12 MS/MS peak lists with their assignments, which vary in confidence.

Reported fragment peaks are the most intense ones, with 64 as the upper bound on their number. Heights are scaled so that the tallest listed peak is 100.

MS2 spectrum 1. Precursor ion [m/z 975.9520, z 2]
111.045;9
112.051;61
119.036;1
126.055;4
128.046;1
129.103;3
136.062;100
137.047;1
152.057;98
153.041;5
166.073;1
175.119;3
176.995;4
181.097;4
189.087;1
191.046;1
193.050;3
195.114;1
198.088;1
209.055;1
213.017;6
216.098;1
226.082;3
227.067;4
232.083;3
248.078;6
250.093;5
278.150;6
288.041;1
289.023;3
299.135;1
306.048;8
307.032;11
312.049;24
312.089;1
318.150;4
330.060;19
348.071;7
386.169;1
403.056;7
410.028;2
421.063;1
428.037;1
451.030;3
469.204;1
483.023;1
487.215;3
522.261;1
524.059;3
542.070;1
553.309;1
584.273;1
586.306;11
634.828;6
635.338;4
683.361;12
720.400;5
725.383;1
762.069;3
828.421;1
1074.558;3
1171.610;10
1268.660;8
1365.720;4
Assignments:
* 720.400 = y7
* 1074.558 = y11
* 1171.610 = y12
* 586.306 = y12 2+
* 1268.660 = y13
* 634.828 = y13 2+
* 1365.720 = y14
* 683.361 = y14 2+
* 189.087 = b2
* 129.103 = y1-H2O
* 386.169 = b4-H2O
* 487.215 = b5-H3PO4
* 584.273 = b6-H3PO4
Likeliest peptide: TSTNT[Phospho]PPPPAADTGASTRK at M+1 [0.60] or TST[Phospho]NTPPPPAADTGASTRK at M+1 [0.15] or T[Phospho]STNTPPPPAADTGASTRK at M+1 [0.10]
The peaks do not settle the modification site.

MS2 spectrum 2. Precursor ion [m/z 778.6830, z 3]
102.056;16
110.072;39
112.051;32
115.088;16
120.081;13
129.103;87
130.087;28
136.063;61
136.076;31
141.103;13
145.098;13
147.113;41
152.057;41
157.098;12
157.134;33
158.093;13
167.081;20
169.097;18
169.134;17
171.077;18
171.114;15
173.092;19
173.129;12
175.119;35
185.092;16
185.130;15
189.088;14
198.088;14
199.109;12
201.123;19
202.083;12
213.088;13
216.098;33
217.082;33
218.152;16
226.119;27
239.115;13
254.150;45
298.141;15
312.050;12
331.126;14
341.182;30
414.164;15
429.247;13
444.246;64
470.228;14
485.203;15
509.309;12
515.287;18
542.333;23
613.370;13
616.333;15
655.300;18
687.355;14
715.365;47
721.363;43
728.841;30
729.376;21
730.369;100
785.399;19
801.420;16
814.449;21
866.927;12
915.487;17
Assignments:
* 147.113 = y1
* 218.152 = y2
* 145.098 = y3 2+
* 217.082 = b2
* 331.126 = b3
* 129.103 = y1-H2O
* 130.087 = y1-NH3
* 201.123 = y2-NH3
* 429.247 = y5-H3PO4
* 542.333 = y6-H3PO4
* 613.370 = y7-H3PO4
* 814.449 = y9-H3PO4
* 915.487 = y10-H3PO4
* 655.300 = y13-H2O 2+
* 785.399 = y16-H3PO4 2+
* 866.927 = y17-H3PO4 2+
* 414.164 = b4-H2O
* 485.203 = b5-H2O
* 189.088 = a2
* 341.182 = int PDK
* 470.228 = int PDKE
* 102.056 = imm(E)
* 136.076 = imm(Y)
Likeliest peptide: TDNTAYPDKENATSNALS[Phospho]AAAK at M+1 [0.99]
Calculated mass: 2332.0220 Da; Cleavages seen: 5 of 21; Order not shown by the fragments: T1-D2, T4-A19

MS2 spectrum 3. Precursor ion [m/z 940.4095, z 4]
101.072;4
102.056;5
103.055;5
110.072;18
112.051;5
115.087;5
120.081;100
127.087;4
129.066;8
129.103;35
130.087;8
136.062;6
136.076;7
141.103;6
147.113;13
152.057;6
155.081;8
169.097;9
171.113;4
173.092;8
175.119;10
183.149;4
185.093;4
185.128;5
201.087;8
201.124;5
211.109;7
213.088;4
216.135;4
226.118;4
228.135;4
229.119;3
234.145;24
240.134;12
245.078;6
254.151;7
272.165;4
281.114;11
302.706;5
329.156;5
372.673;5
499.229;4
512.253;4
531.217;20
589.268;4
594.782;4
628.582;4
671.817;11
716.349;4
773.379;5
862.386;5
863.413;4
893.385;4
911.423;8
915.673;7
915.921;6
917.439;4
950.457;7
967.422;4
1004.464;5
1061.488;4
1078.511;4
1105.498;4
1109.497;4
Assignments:
* 147.113 = y1
* 234.145 = y2
* 863.413 = y8
* 950.457 = y9
* 1078.511 = y10
* 329.156 = b3
* 531.217 = b5
* 372.673 = b7 2+
* 129.103 = y1-H2O
* 130.087 = y1-NH3
* 216.135 = y2-H2O
* 1061.488 = y10-NH3
* 499.229 = b10-H3PO4 2+
* 915.673 = precursor-H3PO4 4+
* 171.113 = int VA
* 201.124 = int IS
* 228.135 = int NI
* 101.072 = imm(Q)
* 110.072 = imm(H)
* 120.081 = imm(F)
* 915.921 = precursor-H3PO4 4+ iso1
Likeliest peptide: GRDSDGRPS[Phospho]SSNNNTSN[Deamidated]GFVANINHQSSSNNNISK at M+1 [0.35] or GRDSDGRPS[Phospho]SSNNNTSNGFVAN[Deamidated]INHQSSSNNNISK at M+1 [0.15] or GRDSDGRPS[Phospho]SSNNNTSNGFVANIN[Deamidated]HQSSSNNNISK at M+1 [0.10] or GRDSDGRPS[Phospho]SSNNN[Deamidated]TSNGFVANINHQSSSNNNISK at M+1 [0.10] or other [0.30]

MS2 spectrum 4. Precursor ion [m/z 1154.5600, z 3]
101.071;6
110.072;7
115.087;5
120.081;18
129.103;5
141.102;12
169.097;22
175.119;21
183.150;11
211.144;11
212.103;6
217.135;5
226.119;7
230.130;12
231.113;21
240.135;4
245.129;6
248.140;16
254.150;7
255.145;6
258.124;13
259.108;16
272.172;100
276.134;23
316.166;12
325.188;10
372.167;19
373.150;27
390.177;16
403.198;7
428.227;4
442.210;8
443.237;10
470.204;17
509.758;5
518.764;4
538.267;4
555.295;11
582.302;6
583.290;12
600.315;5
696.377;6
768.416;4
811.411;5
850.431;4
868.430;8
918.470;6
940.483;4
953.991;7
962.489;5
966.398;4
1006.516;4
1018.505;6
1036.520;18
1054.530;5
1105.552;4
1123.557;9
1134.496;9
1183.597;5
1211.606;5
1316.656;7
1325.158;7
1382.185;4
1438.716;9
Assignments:
* 175.119 = y1
* 272.172 = y2
* 966.398 = y9
* 1134.496 = y11
* 276.134 = b2
* 390.177 = b3
* 600.315 = b5
* 962.489 = b17 2+
* 255.145 = y2-NH3
* 428.227 = y4-H3PO4
* 811.411 = y8-H3PO4
* 868.430 = y9-H3PO4
* 1036.520 = y11-H3PO4
* 518.764 = y11-H3PO4 2+
* 1123.557 = y12-H3PO4
* 1438.716 = y15-H3PO4
* 1325.158 = y26-H3PO4 2+
* 258.124 = b2-H2O
* 259.108 = b2-NH3
* 372.167 = b3-H2O
* 373.150 = b3-NH3
* 470.204 = b4-NH3
* 582.302 = b5-H2O
* 583.290 = b5-NH3
* 696.377 = b6-NH3
* 918.470 = b16-NH3 2+
* 953.991 = b17-NH3 2+
* 101.071 = a1
* 248.140 = a2
* 141.102 = int AP-CO
* 169.097 = int AP
* 183.150 = int PL-CO
* 211.144 = int PL
* 212.103 = int NP
* 217.135 = int PF-CO
* 226.119 = int PGA
* 240.135 = int APA
* 245.129 = int PF
* 316.166 = int PFA
* 325.188 = int NPL
* 403.198 = int PAFS
* 110.072 = imm(H)
* 120.081 = imm(F)
Likeliest peptide: QFNPLIHEFRPGATPFAPAFSPAGPSQASS[Phospho]PR at M+2 [0.80] or QFNPLIHEFRPGATPFAPAFSPAGPSQAS[Phospho]SPR at M+2 [0.05]
The peaks do not settle the modification site.

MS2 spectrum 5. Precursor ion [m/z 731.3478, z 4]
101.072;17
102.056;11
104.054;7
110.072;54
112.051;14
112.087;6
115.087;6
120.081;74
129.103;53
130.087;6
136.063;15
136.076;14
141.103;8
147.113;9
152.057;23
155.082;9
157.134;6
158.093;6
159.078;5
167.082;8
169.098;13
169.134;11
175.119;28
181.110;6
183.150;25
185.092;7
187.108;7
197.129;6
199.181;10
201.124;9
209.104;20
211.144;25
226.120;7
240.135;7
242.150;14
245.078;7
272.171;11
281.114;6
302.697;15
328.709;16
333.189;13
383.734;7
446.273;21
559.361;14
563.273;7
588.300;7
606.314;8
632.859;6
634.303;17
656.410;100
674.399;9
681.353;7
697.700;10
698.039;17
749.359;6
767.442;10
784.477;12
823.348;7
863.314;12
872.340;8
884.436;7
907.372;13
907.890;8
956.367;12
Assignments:
* 175.119 = y1
* 333.189 = y3
* 446.273 = y4
* 559.361 = y5
* 656.410 = y6
* 328.709 = y6 2+
* 784.477 = y7
* 209.104 = b2
* 872.340 = b15 2+
* 956.367 = b17 2+
* 158.093 = y1-NH3
* 767.442 = y7-NH3
* 383.734 = y7-H2O 2+
* 823.348 = b15-H3PO4 2+
* 181.110 = a2
* 101.072 = imm(Q)
* 102.056 = imm(E)
* 110.072 = imm(H)
* 112.087 = imm(R-NH3)
Likeliest peptide: HADDS[Phospho]EDELAIHENSPALLQPLLTGR at M+1 [0.60] or HADDSEDELAIHENS[Phospho]PALLQPLLTGR at M+1 [0.30]
The peaks do not settle the modification site.

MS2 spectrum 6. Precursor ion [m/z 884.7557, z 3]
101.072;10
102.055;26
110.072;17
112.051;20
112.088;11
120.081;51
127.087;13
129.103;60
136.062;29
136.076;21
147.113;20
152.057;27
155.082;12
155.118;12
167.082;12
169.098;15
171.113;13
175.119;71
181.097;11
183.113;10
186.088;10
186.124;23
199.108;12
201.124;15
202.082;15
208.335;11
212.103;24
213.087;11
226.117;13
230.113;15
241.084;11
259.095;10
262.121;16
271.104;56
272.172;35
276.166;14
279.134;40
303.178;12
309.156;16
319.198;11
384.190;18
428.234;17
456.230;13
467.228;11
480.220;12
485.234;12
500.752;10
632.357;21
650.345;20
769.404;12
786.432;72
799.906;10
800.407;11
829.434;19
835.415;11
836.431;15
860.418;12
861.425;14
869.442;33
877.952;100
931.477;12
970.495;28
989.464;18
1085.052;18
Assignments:
* 175.119 = y1
* 650.345 = y12 2+
* 829.434 = y15 2+
* 877.952 = y16 2+
* 970.495 = y18 2+
* 1085.052 = y20 2+
* 202.082 = b2
* 271.104 = b3-H3PO4
* 384.190 = b4-H3PO4
* 485.234 = b5-H3PO4
* 212.103 = int SAA-H2O
* 230.113 = int SAA
* 309.156 = int PPN
* 456.230 = int PPNF
* 101.072 = imm(Q)
* 102.055 = imm(E)
* 112.088 = imm(R-NH3)
* 120.081 = imm(F)
Likeliest peptide: SNS[Phospho]ITQGQPPNFPGTSAAINEQRR at M+2 [0.70] or S[Phospho]NSITQGQPPNFPGTSAAINEQRR at M+2 [0.20] or other [0.10]
The peaks do not settle the modification site.

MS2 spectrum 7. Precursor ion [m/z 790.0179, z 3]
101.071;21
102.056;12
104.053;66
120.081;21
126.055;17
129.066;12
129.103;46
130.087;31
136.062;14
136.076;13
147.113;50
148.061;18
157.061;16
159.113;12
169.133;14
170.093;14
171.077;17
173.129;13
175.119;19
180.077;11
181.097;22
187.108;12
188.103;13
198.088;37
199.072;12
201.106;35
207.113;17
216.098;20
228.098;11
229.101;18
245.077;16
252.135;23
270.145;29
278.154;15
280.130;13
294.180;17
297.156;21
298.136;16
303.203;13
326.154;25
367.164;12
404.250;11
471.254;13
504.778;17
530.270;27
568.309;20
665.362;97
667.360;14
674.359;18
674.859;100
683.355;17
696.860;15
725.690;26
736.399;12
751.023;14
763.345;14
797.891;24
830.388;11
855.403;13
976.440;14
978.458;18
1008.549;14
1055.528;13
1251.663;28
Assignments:
* 147.113 = y1
* 303.203 = y3
* 404.250 = y4
* 1008.549 = y9
* 504.778 = y9 2+
* 216.098 = b2
* 129.103 = y1-H2O
* 130.087 = y1-NH3
* 696.860 = y13-H3PO4 2+
* 797.891 = y15-H3PO4 2+
* 855.403 = y16-H3PO4 2+
* 198.088 = b2-H2O
* 199.072 = b2-NH3
* 297.156 = b3-H2O
* 101.071 = a1
* 188.103 = a2
* 136.076 = imm(Y)
Likeliest peptide: QSVSSADSDSLS[Phospho]DYRDGLTGVK at M+1 [0.45] or QSVSSADSDS[Phospho]LSDYRDGLTGVK at M+1 [0.40] or other [0.15]
The peaks do not settle the modification site.

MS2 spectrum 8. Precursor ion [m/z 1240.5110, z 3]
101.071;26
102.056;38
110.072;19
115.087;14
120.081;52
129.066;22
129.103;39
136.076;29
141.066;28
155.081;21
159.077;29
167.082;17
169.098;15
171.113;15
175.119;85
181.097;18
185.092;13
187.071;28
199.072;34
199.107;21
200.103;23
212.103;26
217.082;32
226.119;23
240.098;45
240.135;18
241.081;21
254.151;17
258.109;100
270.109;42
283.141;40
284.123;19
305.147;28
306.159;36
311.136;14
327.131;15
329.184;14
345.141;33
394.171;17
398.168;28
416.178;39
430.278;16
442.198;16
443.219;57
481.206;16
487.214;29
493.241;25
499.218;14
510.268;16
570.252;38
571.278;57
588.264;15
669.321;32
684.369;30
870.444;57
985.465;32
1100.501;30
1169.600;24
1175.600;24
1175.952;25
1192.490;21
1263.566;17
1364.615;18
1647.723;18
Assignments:
* 175.119 = y1
* 306.159 = y2
* 443.219 = y3
* 571.278 = y4
* 684.369 = y5
* 870.444 = y6
* 985.465 = y7
* 493.241 = y7 2+
* 1100.501 = y8
* 1263.566 = y9
* 1364.615 = y10
* 1647.723 = y13
* 159.077 = b2
* 416.178 = b4
* 487.214 = b5
* 588.264 = b6
* 141.066 = b2-H2O
* 270.109 = b3-H2O
* 398.168 = b4-H2O
* 570.252 = b6-H2O
* 669.321 = b7-H2O
* 155.081 = int GP
* 167.082 = int PS-H2O
* 185.092 = int PS
* 199.072 = int SE-H2O
* 200.103 = int QA
* 217.082 = int SE
* 240.098 = int EQ-H2O
* 258.109 = int EQ
* 284.123 = int GPE
* 327.131 = int SEQ-H2O
* 345.141 = int SEQ
* 101.071 = imm(Q)
* 102.056 = imm(E)
* 110.072 = imm(H)
* 136.076 = imm(Y)
Likeliest peptide: ASEQATVSS[Phospho]PSEDSETGDVNGPETYDDWLQHMR at M+1 [0.45] or ASEQATVSSPSEDS[Phospho]ETGDVNGPETYDDWLQHMR at M+1 [0.10] or ASEQATVSSPS[Phospho]EDSETGDVNGPETYDDWLQHMR at M+1 [0.10] or ASEQATVS[Phospho]SPSEDSETGDVNGPETYDDWLQHMR at M+1 [0.10] or other [0.25]
The peaks do not settle the modification site.

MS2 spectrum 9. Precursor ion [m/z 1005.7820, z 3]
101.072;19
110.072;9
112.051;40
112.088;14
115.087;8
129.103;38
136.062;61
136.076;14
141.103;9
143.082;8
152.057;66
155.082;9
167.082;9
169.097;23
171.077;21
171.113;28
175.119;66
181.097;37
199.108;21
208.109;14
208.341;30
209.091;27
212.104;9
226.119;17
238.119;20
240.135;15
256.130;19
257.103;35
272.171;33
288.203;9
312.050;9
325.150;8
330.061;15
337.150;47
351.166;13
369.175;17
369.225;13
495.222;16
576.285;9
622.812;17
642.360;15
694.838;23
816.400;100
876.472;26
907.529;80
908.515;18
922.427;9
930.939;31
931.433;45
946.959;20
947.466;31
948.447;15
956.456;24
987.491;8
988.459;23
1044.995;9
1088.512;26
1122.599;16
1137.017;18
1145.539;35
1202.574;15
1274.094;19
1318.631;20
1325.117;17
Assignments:
* 175.119 = y1
* 272.171 = y2
* 622.812 = y10 2+
* 694.838 = y12 2+
* 816.400 = y15 2+
* 930.939 = y17 2+
* 988.459 = y18 2+
* 1044.995 = y19 2+
* 1088.512 = y20 2+
* 1145.539 = y21 2+
* 1274.094 = y24 2+
* 922.427 = y17-NH3 2+
* 1137.017 = y21-NH3 2+
* 171.077 = b2-H3PO4
* 369.175 = b4-H3PO4
* 238.119 = int PTG-H2O
* 256.130 = int PTG
* 101.072 = imm(Q)
* 112.088 = imm(R-NH3)
* 136.076 = imm(Y)
* 931.433 = y17 2+ iso1
Likeliest peptide: ST[Phospho]PTGSLNSLDNDGSVGSPEQQNYGRPR at M+2 [0.55] or S[Phospho]TPTGSLNSLDNDGSVGSPEQQNYGRPR at M+2 [0.30] or other [0.15]
The peaks do not settle the modification site.

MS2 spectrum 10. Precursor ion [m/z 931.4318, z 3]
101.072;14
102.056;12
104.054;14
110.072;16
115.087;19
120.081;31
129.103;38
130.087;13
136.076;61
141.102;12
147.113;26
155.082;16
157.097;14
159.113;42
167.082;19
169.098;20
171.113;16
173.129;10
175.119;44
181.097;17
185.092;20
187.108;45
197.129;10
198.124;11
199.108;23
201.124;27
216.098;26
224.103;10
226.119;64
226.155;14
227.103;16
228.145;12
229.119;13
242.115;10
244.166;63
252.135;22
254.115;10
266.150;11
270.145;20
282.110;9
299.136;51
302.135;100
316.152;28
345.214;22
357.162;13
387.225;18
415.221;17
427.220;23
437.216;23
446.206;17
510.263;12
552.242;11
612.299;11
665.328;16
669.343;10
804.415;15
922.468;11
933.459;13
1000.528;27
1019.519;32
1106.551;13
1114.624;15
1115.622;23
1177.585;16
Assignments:
* 147.113 = y1
* 244.166 = y2
* 345.214 = y3
* 804.415 = y8
* 933.459 = y9
* 216.098 = b2
* 129.103 = y1-H2O
* 130.087 = y1-NH3
* 226.155 = y2-H2O
* 299.136 = b3-H3PO4
* 446.206 = b4-H3PO4
* 316.152 = int DSL
* 427.220 = int PTLD
* 669.343 = int PTLDLE
* 101.072 = imm(Q)
* 102.056 = imm(E)
* 120.081 = imm(F)
* 136.076 = imm(Y)
Likeliest peptide: SQT[Phospho]FPTLDLEYLNQQESGDSLTPK at M+1 [0.35] or SQTFPTLDLEY[Phospho]LNQQESGDSLTPK at M+1 [0.35] or SQTFPT[Phospho]LDLEYLNQQESGDSLTPK at M+1 [0.10] or S[Phospho]QTFPTLDLEYLNQQESGDSLTPK at M+1 [0.05] or other [0.15]
The peaks do not settle the modification site.

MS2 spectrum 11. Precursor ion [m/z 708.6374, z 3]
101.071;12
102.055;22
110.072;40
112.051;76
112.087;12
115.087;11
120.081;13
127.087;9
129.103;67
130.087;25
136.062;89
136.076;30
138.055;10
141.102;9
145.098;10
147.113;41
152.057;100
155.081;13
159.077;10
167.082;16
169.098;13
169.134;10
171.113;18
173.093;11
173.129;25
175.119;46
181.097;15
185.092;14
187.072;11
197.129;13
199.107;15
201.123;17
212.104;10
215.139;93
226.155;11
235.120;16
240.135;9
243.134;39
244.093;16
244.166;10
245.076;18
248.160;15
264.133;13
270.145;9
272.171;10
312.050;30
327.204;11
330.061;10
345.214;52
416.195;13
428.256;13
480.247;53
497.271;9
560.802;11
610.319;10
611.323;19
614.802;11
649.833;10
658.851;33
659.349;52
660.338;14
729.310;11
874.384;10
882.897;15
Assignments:
* 147.113 = y1
* 248.160 = y2
* 345.214 = y3
* 243.134 = b2
* 129.103 = y1-H2O
* 130.087 = y1-NH3
* 327.204 = y3-H2O
* 215.139 = a2
* 102.055 = imm(E)
* 112.087 = imm(R-NH3)
* 120.081 = imm(F)
* 136.076 = imm(Y)
Likeliest peptide: IEDEYEGDRAAFNST[Phospho]PTK at M+1 [0.65] or IEDEYEGDRAAFNS[Phospho]TPTK at M+1 [0.15] or other [0.20]
The peaks do not settle the modification site.

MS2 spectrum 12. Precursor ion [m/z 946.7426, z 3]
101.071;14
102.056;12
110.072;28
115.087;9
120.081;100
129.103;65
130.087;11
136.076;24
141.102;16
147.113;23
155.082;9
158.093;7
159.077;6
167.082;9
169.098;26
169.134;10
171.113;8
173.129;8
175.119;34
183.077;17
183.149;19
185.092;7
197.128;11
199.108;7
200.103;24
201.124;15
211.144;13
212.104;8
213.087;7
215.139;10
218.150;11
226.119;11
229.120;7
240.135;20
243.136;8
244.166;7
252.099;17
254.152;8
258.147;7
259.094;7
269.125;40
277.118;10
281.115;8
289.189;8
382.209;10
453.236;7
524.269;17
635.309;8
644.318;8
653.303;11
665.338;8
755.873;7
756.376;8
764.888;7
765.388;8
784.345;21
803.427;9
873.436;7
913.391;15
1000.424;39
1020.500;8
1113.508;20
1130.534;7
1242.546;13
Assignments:
* 175.119 = y1
* 524.269 = y4
* 653.303 = y5
* 784.345 = y6
* 913.391 = y7
* 1000.424 = y8
* 1113.508 = y9
* 1242.546 = y10
* 200.103 = b2
* 158.093 = y1-NH3
* 1130.534 = y20-H3PO4 2+
* 183.077 = b2-NH3
* 269.125 = b3-H3PO4
* 382.209 = b4-H3PO4
* 803.427 = b8-H3PO4
* 173.129 = int IS-CO
* 201.124 = int IS
* 215.139 = int EL-CO
* 243.136 = int EL
* 101.071 = imm(Q)
* 102.056 = imm(E)
* 110.072 = imm(H)
* 120.081 = imm(F)
Likeliest peptide: AQS[Phospho]LAGHRPS[Phospho]STELEISEMEAMFR at M+1 [0.30] or AQS[Phospho]LAGHRPSST[Phospho]ELEISEMEAMFR at M+1 [0.30] or AQS[Phospho]LAGHRPSS[Phospho]TELEISEMEAMFR at M+1 [0.30]
The peaks do not settle the modification site.

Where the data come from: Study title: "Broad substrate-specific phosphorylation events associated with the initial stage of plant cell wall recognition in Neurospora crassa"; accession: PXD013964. The sample analysed here came from Neurospora crassa. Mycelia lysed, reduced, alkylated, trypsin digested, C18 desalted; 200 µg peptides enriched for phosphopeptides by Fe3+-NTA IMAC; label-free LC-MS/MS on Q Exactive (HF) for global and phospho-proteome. The peptides come from proteins digested with trypsin.